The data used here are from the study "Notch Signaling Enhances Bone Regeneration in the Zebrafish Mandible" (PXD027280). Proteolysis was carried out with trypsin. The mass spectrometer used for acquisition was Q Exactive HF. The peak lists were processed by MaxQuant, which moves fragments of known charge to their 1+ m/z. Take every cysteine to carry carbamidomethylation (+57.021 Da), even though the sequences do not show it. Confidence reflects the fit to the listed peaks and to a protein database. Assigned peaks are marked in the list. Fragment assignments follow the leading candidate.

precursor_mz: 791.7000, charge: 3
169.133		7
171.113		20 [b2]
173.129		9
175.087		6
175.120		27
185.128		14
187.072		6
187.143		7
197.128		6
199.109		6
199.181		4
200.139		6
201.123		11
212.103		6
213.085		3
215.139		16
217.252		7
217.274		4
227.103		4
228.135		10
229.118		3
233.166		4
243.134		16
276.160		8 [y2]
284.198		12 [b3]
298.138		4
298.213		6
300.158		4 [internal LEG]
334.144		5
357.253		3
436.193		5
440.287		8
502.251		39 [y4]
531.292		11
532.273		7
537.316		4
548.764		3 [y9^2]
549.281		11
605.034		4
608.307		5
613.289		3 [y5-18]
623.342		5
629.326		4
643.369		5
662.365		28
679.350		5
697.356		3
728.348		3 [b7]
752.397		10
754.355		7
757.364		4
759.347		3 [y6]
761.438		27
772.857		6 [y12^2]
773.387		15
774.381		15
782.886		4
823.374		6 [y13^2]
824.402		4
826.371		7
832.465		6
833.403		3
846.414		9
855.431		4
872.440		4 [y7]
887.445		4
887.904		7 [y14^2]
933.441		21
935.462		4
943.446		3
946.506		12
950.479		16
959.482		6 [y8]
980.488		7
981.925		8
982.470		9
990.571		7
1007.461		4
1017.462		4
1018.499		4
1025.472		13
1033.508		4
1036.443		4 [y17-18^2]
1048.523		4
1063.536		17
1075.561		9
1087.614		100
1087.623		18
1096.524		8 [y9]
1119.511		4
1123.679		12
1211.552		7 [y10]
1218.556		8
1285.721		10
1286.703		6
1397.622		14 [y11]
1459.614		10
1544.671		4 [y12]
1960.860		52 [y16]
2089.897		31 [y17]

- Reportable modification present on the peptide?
  Nope.

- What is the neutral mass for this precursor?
  By the relation M = (m/z − 1.00728) × 3, M is 2372.078 Da.

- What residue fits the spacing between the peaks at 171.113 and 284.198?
  Taking the difference yields 113.085, in agreement with leucine or isoleucine (L/I), residue mass 113.084.

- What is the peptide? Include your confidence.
  GLLEGEETFWDHSLQEPEEK [firm, 99%]

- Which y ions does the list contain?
  y2, y4, y6, y7, y8, y9, y10, y11, y12, y13, y14, y16 and y17.

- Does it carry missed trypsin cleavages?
  None present.

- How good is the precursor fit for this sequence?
  The calculated m/z is 791.7009, so the error is -1.1 ppm.

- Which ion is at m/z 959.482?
  The peak at m/z 959.482 is y8: the last 8 residues (SLQEPEEK), charge 1+.